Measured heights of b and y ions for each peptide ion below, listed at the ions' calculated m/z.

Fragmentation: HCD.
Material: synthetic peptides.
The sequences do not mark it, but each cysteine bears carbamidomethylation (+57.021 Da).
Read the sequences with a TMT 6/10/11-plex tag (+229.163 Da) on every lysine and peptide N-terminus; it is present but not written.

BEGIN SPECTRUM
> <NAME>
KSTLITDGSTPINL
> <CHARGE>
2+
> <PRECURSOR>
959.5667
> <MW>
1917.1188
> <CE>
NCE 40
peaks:
peak 132.102 I=40 "y1"
peak 246.145 I=300 "y2"
peak 359.229 I=30 "y3"
peak 456.282 I=140 "y4"
peak 587.428 I=310 "b1"
peak 609.379 I=999 "b7++"
peak 637.890 I=549 "b8++"
peak 674.460 I=140 "b2"
peak 681.406 I=300 "b9++"
peak 731.930 I=60 "b10++"
peak 775.508 I=260 "b3"
peak 888.592 I=400 "b4"
peak 1001.676 I=280 "b5"
peak 1102.724 I=60 "b6"
peak 1217.751 I=270 "b7"
peak 1274.772 I=80 "b8"
peak 1361.804 I=110 "b9"
peak 1462.852 I=30 "b10"
END SPECTRUM

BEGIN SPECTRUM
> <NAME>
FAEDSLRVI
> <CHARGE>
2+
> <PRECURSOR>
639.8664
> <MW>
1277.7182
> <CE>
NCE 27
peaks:
peak 231.170 I=90 "y2"
peak 377.239 I=160 "b1"
peak 448.276 I=60 "b2"
peak 524.785 I=539 "b7++"
peak 574.319 I=310 "b8++"
peak 577.318 I=130 "b3"
peak 587.388 I=989 "y5"
peak 692.345 I=999 "b4"
peak 702.414 I=130 "y6"
peak 779.377 I=70 "b5"
peak 831.457 I=40 "y7"
peak 892.461 I=40 "b6"
peak 902.494 I=130 "y8"
END SPECTRUM

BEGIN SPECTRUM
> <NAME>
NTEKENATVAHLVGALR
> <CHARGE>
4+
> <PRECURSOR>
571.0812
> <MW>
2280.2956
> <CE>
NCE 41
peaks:
peak 175.119 I=410 "y1"
peak 288.203 I=40 "y2"
peak 344.213 I=70 "b1"
peak 359.240 I=30 "y3"
peak 383.240 I=110 "y7++"
peak 416.262 I=370 "y4"
peak 418.759 I=10 "y8++"
peak 445.261 I=60 "b2"
peak 466.284 I=190 "b4++"
peak 515.330 I=869 "y5"
peak 530.806 I=300 "b5++"
peak 551.970 I=20 "b11+++"
peak 574.303 I=110 "b3"
peak 587.827 I=490 "b6++"
peak 623.346 I=589 "b7++"
peak 628.414 I=689 "y6"
peak 665.374 I=330 "b15+++"
peak 673.869 I=999 "b8++"
peak 675.878 I=20 "y13++"
peak 723.404 I=519 "b9++"
peak 758.922 I=529 "b10++"
peak 765.473 I=220 "y7"
peak 836.510 I=150 "y8"
peak 935.578 I=40 "y9"
peak 1036.626 I=20 "y10"
peak 1060.604 I=10 "b5"
END SPECTRUM

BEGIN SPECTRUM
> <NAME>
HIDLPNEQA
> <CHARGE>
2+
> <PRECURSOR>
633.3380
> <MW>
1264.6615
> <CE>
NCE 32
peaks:
peak 218.114 I=90 "y2"
peak 347.156 I=20 "y3"
peak 354.716 I=130 "b4++"
peak 367.229 I=100 "b1"
peak 403.242 I=190 "b5++"
peak 460.264 I=180 "b6++"
peak 480.313 I=110 "b2"
peak 524.785 I=270 "b7++"
peak 558.252 I=120 "y5"
peak 588.814 I=20 "b8++"
peak 595.340 I=599 "b3"
peak 671.336 I=10 "y6"
peak 708.424 I=999 "b4"
peak 805.477 I=20 "b5"
peak 919.520 I=140 "b6"
peak 1048.562 I=160 "b7"
END SPECTRUM